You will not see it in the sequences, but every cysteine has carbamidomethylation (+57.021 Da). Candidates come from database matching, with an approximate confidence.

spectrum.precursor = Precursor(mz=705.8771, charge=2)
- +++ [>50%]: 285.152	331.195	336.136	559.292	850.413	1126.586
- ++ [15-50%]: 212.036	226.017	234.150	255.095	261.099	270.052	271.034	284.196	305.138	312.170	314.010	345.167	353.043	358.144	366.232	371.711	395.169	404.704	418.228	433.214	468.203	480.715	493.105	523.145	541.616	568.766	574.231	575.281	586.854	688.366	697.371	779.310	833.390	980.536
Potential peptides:
1. NAVFGMFLLSPSK (confidence 0.90)
Elemental formula: C66H103N15O17S
Calculated mass: 1409.7377 Da
Precursor mass error: +1.4 ppm
Share of listed intensity explained: 24%
Cleavages seen: 3 of 12
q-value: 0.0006
Protein: Membrane-anchored lipid-binding protein SIP3 (SIP3, P38717)
Residues: 339-351
Organism: Saccharomyces cerevisiae
Neutral mass: 1409.740 Da
Residues whose order the peaks leave open: N1-V3, F4-L9, P11-K13
Ion assignments: 285.152: b3, 331.195: y3, 336.136: int. FGM, 418.228: y4, 697.371: precursor-NH3(2+), 1126.586: y10

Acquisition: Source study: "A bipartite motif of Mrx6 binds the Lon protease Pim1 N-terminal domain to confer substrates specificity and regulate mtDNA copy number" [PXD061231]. The specimen is from Saccharomyces cerevisiae. The peptides come from proteins digested with trypsin. The measurements were made on impact II. Where isotope peaks gave a fragment's charge, it was converted to its singly charged m/z.